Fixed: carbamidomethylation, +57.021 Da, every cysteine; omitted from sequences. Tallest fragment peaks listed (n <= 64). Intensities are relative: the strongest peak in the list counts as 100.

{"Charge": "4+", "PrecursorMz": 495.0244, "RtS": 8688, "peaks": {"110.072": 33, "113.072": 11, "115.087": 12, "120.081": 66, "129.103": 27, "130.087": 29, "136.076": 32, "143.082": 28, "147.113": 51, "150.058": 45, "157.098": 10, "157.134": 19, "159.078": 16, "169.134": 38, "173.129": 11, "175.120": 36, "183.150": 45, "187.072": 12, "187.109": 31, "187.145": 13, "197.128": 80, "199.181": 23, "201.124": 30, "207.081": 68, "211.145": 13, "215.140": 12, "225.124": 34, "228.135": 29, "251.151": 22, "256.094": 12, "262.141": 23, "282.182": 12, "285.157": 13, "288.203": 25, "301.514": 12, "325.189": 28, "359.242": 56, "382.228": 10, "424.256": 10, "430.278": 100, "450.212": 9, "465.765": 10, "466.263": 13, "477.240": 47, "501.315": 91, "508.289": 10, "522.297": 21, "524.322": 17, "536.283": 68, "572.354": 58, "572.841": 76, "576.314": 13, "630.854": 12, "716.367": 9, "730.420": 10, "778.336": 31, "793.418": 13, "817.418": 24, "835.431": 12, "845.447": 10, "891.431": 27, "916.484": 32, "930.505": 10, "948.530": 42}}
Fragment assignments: y1 +R (175.120), y2 +I (288.203), y3 +A (359.242), y4 +A (430.278), y5 +A (501.315), y6 +A (572.354), y8 +SA (730.420), y9 +D (845.447), y10 +A (916.484), b2 +LH (251.151), b5 +EGV (536.283), b8 +PTT (835.431), b9 +L (948.530), b7-H2O (716.367), b8-H2O (817.418), b9-H2O (930.505), b10-H2O 2+ (522.297), a5 (508.289), AAAA internal (285.157), immonium H (110.072)
Potential peptides:
1. LHEGVPTTLIADSAAAAAIR, 0.99
PTMs: none
Theoretical neutral mass: 1976.0691 Da
Precursor error: -0.3 ppm
Intensity explained: 37%
Backbone bonds with an ion: 13 of 19
Protein: Methylthioribose-1-phosphate isomerase (MRI1, A0A8V0XJU7)
Protein positions: 231-250
Organism: Gallus gallus
Neutral mass: 1976.068 Da
Cleavage: one end was not made by the enzyme
Order not fixed by the main ion series: L1-H2, E3-V5, P6-T8, S13-A14

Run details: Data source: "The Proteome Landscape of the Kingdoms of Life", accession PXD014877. Experimental condition: organism: Gallus gallus; fraction: high-pH fraction 7. Proteolytic enzyme: trypsin. Instrument used: Q Exactive. Fragmentation used: HCD.